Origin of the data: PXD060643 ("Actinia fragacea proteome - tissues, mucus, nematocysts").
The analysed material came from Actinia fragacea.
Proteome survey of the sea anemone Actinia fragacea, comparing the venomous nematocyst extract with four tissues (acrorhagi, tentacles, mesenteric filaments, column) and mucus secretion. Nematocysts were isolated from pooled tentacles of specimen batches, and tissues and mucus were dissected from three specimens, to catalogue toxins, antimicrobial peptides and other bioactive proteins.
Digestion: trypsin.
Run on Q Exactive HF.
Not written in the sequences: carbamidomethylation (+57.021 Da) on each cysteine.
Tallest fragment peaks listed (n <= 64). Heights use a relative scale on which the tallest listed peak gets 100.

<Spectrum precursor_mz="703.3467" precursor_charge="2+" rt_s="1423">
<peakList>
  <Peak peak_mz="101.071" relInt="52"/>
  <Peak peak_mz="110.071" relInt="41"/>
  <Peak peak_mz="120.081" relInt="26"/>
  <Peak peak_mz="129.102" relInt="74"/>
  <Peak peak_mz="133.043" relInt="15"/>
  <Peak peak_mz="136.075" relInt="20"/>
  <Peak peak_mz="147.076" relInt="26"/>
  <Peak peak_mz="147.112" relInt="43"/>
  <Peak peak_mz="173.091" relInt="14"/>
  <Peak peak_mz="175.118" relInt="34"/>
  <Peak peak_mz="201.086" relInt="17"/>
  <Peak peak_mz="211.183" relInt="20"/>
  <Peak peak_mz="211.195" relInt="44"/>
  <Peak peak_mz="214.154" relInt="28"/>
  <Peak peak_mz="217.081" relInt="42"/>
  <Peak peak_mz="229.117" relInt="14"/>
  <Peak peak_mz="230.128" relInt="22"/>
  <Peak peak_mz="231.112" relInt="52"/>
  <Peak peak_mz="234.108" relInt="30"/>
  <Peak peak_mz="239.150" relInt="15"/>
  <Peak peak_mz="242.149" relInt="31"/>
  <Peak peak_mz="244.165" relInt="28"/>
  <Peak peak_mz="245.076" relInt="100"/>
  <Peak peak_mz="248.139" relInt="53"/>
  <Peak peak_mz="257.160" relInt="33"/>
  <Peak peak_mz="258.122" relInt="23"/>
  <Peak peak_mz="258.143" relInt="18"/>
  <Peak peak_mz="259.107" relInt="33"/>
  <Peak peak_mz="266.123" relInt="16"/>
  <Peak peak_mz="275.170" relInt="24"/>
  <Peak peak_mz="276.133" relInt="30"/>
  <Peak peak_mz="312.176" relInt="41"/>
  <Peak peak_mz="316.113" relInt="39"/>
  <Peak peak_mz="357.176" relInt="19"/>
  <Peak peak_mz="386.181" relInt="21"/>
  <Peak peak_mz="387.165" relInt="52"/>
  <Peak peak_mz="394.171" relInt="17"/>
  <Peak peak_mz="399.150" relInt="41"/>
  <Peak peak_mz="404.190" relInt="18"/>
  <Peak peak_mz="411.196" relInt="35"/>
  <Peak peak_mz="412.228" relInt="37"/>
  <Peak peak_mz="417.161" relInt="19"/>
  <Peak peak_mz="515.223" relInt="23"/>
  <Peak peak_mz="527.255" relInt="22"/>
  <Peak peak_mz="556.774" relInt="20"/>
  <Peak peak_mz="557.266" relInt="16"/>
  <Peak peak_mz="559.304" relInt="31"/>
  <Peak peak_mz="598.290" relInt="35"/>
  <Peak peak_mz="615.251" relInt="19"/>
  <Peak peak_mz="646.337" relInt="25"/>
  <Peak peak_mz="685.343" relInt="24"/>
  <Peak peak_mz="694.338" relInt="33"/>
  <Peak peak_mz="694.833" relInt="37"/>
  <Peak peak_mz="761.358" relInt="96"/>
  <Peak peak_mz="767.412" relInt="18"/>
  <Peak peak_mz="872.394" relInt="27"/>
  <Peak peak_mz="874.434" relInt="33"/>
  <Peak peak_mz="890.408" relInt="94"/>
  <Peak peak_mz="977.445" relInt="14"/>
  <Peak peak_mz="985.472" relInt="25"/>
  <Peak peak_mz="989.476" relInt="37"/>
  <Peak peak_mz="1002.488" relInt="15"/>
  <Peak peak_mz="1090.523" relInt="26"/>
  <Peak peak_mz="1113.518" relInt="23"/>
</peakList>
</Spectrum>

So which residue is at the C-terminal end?
Lysine, symbol K.

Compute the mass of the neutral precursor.
The calculation (m/z − 1.00728) × 2 returns 1404.679 Da.

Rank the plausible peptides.
QFQQLYADHQK (0.99)

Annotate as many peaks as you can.
147.112 (y1); 275.170 (y2); 412.228 (y3); 527.255 (y4); 598.290 (y5); 761.358 (y6); 874.434 (y7); 1002.488 (y8); 276.133 (b2); 404.190 (b3); 129.102 (y1-H2O); 257.160 (y2-H2O); 258.143 (y2-NH3); 985.472 (y8-NH3); 556.774 (y9-H2O++); 258.122 (b2-H2O); 259.107 (b2-NH3); 386.181 (b3-H2O); 387.165 (b3-NH3); 515.223 (b4-NH3); 101.071 (a1); 248.139 (a2); 694.338 (precursor-H2O++); 694.833 (precursor-NH3++); 214.154 (int QL-CO); 242.149 (int QL); 266.123 (int HQ); 110.071 (imm. H); 120.081 (imm. F); 136.075 (imm. Y)

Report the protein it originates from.
Caprin-1-like (LOC116302796, A0A6P8IND7, Actinia tenebrosa), residues 82 to 92.